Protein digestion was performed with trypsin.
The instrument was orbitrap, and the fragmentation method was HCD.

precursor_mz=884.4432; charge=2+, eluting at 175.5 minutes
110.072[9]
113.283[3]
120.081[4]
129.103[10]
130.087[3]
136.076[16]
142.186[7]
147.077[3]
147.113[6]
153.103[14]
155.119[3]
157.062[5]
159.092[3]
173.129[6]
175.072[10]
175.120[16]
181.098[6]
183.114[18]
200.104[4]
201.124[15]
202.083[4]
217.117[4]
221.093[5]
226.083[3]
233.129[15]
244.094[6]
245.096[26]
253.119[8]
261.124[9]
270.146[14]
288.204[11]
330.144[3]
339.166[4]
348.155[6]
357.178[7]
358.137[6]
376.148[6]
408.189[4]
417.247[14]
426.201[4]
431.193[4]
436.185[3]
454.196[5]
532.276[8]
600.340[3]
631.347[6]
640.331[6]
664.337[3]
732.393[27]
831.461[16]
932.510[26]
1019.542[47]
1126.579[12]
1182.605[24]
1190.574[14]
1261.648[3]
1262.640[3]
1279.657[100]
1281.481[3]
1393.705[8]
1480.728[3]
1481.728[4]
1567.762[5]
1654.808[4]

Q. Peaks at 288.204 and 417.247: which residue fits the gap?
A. Observed difference: 129.043. Matching residue: glutamate (E). Residue mass: 129.043.

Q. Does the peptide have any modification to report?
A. Modifications to report: none.

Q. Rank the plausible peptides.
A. ISSSNPYSTVTVDEIR (0.99)

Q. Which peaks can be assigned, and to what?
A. 175.120 y1 | 288.204 y2 | 417.247 y3 | 532.276 y4 | 631.347 y5 | 732.393 y6 | 831.461 y7 | 932.510 y8 | 1019.542 y9 | 1182.605 y10 | 1279.657 y11 | 640.331 y11(2+) | 1393.705 y12 | 1480.728 y13 | 1567.762 y14 | 1654.808 y15 | 201.124 b2 | 1261.648 y11-18 | 1262.640 y11-17 | 183.114 b2-18 | 270.146 b3-18 | 357.178 b4-18 | 173.129 a2 | 147.077 internal-SS-28 | 157.062 internal-SS-18 | 175.072 internal-SS | 202.083 internal-SN | 233.129 internal-PY-28 | 261.124 internal-PY | 330.144 internal-PYS-18 | 348.155 internal-PYS | 376.148 internal-SSSN | 136.076 immonium Y | 1481.728 y13 iso1

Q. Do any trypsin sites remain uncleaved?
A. Zero.

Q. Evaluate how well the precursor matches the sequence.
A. The calculated value is m/z 884.4416, and the resulting error is +1.8 ppm.